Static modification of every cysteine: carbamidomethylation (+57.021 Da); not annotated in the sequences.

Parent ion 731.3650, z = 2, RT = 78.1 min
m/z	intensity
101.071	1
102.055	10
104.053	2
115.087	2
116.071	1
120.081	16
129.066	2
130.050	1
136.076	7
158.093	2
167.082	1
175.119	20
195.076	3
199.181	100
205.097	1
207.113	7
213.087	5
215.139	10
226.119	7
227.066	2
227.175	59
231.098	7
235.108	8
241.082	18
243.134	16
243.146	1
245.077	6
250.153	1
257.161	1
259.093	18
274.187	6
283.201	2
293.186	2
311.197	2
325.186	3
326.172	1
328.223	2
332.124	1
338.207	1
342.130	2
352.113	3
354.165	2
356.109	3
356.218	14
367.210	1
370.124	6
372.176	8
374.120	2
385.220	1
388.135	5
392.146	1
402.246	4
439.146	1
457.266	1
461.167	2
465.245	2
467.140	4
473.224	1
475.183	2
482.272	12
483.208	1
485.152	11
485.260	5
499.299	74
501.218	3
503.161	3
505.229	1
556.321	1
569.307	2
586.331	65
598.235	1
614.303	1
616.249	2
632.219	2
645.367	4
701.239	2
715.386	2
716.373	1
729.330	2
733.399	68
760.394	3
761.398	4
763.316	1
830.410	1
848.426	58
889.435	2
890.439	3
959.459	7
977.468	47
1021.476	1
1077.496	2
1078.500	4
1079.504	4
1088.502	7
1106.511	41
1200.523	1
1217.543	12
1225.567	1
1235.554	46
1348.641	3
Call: LLEEEDFSPQVR, 99%
Modifications: none | Monoisotopic mass: 1460.7147 Da | Precursor error: +0.5 ppm | Matched intensity: 89% | Backbone bonds with an ion: 11 of 11 | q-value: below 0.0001 | Source protein: Alpha-aminoadipic semialdehyde synthase, mitochondrial (aass, A0A8C4FA07) | Residues: 447-458 | Order not fixed by the main ion series: none
Fragment ions: 101.071 [imm. Q]; 102.055 [imm. E]; 120.081 [imm. F]; 158.093 [y1-NH3]; 175.119 [y1]; 199.181 [a2]; 207.113 [int. FS-CO]; 215.139 [int. LE-CO]; 226.119 [int. PQ]; 227.066 [int. ED-H2O]; 227.175 [b2]; 231.098 [int. EE-CO]; 235.108 [int. FS]; 241.082 [int. EE-H2O]; 243.134 [int. LE]; 245.077 [int. ED]; 257.161 [y2-NH3]; 259.093 [int. EE]; 274.187 [y2]; 325.186 [int. PQV]; 328.223 [a3]; 338.207 [b3-H2O]; 354.165 [int. LEE-H2O]; 356.109 [int. EED-H2O]; 356.218 [b3]; 370.124 [int. EEE-H2O]; 372.176 [int. LEE]; 374.120 [int. EED]; 385.220 [y3-NH3]; 388.135 [int. EEE]; 392.146 [int. EDF]; 402.246 [y3]; 457.266 [a4]; 482.272 [y4-NH3]; 485.260 [b4]; 499.299 [y4]; 501.218 [int. LEEE]; 503.161 [int. EEED]; 569.307 [y5-NH3]; 586.331 [y5]; 614.303 [b5]; 715.386 [y6-H2O]; 716.373 [y6-NH3]; 729.330 [b6]; 733.399 [y6]; 830.410 [y7-H2O]; 848.426 [y7]; 959.459 [y8-H2O]; 977.468 [y8]; 1088.502 [y9-H2O]; 1106.511 [y9]; 1217.543 [y10-H2O]; 1235.554 [y10]; 1348.641 [y11]

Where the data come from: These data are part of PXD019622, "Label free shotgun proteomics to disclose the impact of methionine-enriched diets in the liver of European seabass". The analysed material came from Dicentrarchus labrax. European seabass juveniles were fed plant-based diets with four dietary methionine levels (0.77%, 1%, 1.36% and 1.66% w/w; 1% is the reference diet) for 85 days in triplicate tanks. Liver proteomes of three fish per tank (nine per diet) were compared by label-free shotgun proteomics to assess the hepatic response to methionine supplementation. The sample: material: liver; time: 85 days of feeding. Proteins were subjected to digestion with trypsin. These spectra were measured on Q Exactive.